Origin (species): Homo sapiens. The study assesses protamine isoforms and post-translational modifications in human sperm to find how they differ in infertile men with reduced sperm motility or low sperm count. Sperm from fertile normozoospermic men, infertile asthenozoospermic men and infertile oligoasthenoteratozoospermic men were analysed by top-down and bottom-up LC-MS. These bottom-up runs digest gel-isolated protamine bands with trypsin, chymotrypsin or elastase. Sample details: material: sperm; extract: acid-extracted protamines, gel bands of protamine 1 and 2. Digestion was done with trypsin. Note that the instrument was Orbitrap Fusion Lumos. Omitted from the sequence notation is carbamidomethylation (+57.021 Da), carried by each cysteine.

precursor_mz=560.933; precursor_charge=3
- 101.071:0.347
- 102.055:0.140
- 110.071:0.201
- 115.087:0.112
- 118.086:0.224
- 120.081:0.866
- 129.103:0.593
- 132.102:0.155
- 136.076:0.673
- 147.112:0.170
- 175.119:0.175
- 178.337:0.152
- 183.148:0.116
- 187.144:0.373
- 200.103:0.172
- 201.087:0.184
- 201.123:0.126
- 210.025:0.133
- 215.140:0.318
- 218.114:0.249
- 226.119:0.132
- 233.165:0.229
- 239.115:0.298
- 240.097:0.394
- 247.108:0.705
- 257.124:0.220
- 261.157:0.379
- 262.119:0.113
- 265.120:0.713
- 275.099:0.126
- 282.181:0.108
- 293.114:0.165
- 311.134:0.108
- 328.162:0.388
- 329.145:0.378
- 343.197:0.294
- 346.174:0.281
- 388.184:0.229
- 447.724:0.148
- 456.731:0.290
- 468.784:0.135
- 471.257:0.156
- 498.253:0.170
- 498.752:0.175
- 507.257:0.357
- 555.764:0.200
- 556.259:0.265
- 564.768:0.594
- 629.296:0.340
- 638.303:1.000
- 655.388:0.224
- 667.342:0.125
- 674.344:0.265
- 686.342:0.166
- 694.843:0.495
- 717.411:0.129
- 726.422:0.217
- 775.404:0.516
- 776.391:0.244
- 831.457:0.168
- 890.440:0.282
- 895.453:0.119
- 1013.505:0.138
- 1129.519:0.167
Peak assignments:
147.112: y1 +K
261.157: y2 +N
674.344: y6
775.404: y7 +T
456.731: y8^2 +H
1013.505: y9 +T
507.257: y9^2
564.768: y10^2 +D
638.303: y11^2 +F
694.843: y12^2 +L
293.114: b2 +EY
129.103: y1-H2O
447.724: y8-H2O^2
498.253: y9-H2O^2
555.764: y10-H2O^2
556.259: y10-NH3^2
629.296: y11-H2O^2
686.342: y12-NH3^2
275.099: b2-H2O
388.184: b3-H2O
102.055: a1
265.120: a2
187.144: internal-TL-CO
215.140: internal-TL
239.115: internal-TH
110.071: imm(H)
120.081: imm(F)
136.076: imm(Y)
498.752: y9-H2O^2 iso1
What it could be:
- EYLFDTHTLGNENK [99%]
Calculated monoisotopic mass: 1679.7791 Da; Intensity explained: 58%; Bond coverage: 9 of 13; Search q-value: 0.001; Species: Homo sapiens; Measured neutral mass: 1679.777 Da; Stretches of unproven order: E1-Y2, L9-E12